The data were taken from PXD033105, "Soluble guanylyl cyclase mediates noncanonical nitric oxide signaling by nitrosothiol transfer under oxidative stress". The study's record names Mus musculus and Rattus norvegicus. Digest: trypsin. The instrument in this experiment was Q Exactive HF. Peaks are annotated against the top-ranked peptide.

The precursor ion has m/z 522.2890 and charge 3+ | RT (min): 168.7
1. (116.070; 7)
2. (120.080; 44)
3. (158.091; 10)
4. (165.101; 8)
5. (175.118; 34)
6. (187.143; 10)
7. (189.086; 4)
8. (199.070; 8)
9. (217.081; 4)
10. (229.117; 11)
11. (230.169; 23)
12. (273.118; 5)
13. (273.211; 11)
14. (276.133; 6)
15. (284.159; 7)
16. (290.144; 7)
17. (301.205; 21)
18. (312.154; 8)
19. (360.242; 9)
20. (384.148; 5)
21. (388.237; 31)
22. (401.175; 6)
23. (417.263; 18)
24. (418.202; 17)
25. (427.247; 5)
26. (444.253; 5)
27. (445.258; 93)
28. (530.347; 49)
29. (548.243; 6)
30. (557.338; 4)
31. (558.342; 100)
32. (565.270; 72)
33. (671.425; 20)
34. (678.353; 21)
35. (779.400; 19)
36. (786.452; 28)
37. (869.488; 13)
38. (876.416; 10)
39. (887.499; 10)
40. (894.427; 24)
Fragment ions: y1 +R at 175.118 | y2 +D at 290.144 | y3 +Q at 418.202 | y4 +F at 565.270 | y5 +L at 678.353 | y6 +T at 779.400 | y7 +D at 894.427 | b1 +(+229.16)-A at 301.205 | b2 +S at 388.237 | b3 +G at 445.258 | b4 +I at 558.342 | b5 +I at 671.425 | b6 +D at 786.452 | b7 +T at 887.499 | y1-17 at 158.091 | y2-17 at 273.118 | y3-17 at 401.175 | y4-17 at 548.243 | y7-18 at 876.416 | b3-18 at 427.247 | b7-18 at 869.488 | a1 at 273.211 | a2 at 360.242 | a3 at 417.263 | a4 at 530.347 | int DT-28 at 189.086 | int DT-18 at 199.070 | int DT at 217.081 | int ID at 229.117 | int FQ at 276.133 | immonium F at 120.080 | whole tag at 230.169
Putative peptide: (+229.16)-ASGIIDTLFQDR
Confidence: very strong
Modified residues: a TMT 6/10/11-plex tag on the N-terminus
Formula: C66[13C]4H114N17[15N]O22
Explained intensity: 93%
Backbone bonds with an ion: 11 of 11